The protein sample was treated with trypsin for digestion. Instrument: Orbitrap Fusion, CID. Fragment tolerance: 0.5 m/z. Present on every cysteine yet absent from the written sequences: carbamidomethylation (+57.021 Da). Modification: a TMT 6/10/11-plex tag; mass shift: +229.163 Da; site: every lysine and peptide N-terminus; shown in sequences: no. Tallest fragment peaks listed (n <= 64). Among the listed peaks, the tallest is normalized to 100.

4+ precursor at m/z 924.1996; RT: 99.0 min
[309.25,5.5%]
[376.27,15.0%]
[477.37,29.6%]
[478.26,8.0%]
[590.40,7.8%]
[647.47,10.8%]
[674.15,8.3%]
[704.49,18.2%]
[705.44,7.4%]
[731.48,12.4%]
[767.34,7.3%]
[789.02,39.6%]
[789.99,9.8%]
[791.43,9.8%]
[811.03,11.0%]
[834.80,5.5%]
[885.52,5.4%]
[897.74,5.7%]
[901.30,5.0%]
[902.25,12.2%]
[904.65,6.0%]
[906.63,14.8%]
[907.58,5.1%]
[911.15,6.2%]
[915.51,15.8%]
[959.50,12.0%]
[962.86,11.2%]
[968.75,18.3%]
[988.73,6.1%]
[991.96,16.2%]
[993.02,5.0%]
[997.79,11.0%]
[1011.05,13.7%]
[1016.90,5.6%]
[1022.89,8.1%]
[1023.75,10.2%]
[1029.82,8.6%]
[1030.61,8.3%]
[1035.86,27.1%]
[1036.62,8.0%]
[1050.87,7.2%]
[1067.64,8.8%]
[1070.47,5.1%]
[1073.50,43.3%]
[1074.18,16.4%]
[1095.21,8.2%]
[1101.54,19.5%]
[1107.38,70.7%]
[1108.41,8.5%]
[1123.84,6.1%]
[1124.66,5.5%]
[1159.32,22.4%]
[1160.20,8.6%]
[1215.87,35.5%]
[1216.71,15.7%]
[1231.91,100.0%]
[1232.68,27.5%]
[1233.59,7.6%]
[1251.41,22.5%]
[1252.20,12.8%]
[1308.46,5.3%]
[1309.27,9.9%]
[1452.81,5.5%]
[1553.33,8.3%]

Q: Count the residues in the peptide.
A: Residues: 29.

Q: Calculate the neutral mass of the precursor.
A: 3692.769 Da, obtained as 4 × (m/z − 1.00728).

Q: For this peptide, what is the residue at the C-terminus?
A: Lysine, symbol K.

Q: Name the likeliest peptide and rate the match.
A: EDEKGDDVDDPENQNSALADTDASGGLTK
ID confidence: 0.99
Other possibilities: none close

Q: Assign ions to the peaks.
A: 376.27 y1; 477.37 y2; 478.26 y2 13C; 590.40 y3; 647.47 y4; 674.15 b8 2+; 704.49 y5; 705.44 y5 13C; 731.48 b9 2+; 789.02 b10 2+; 791.43 y6; 902.25 b12 2+; 1011.05 y18 2+; 1022.89 b14 2+; 1123.84 b16 2+; 1159.32 b17 2+; 1215.87 b18 2+; 1251.41 b19 2+

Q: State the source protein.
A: A-kinase anchor protein 12 (AKAP12, Q02952), residues 1697 to 1725.

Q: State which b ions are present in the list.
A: b8, b9, b10, b12, b14, b16, b17, b18 and b19.